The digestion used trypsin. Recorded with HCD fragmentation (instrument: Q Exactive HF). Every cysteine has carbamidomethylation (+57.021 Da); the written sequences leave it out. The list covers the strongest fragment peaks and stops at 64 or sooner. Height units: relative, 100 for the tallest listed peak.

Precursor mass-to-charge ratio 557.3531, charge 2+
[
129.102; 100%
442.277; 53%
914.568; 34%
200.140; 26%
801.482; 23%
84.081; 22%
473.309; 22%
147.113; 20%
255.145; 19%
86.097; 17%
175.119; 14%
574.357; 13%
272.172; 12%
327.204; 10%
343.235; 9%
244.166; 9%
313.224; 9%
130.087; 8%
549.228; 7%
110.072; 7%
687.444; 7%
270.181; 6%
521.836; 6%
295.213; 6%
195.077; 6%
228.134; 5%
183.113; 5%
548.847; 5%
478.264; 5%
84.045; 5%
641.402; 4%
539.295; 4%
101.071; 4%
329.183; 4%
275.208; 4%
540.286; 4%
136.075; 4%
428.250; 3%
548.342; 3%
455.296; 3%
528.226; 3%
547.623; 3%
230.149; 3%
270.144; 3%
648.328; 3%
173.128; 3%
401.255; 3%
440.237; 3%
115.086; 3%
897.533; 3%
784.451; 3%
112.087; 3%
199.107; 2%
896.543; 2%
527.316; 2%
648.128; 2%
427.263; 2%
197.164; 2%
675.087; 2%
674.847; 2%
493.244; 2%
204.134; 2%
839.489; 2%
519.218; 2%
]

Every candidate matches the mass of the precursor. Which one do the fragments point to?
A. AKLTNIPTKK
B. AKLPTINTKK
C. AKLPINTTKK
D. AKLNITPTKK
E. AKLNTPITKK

D, that is, AKLNITPTKK. Count of matched b and y ions: 10 for A, 8 for B, 8 for C, 12 for D and 10 for E.

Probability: 99%
Peak labels:
y1: 147.113
y2: 275.208
y4: 473.309
y5: 574.357
y6: 687.444
y7: 801.482
y8: 914.568
y9++: 521.836
b2: 200.140
b3: 313.224
b4: 427.263
b6: 641.402
y1-H2O: 129.102
y1-NH3: 130.087
y4-H2O: 455.296
y7-NH3: 784.451
y8-NH3: 897.533
b2-NH3: 183.113
b3-H2O: 295.213
int. PTK: 327.204
int. NIT: 329.183
int. TPTK: 428.250
K-NH3 immonium: 84.081
L/I immonium: 86.097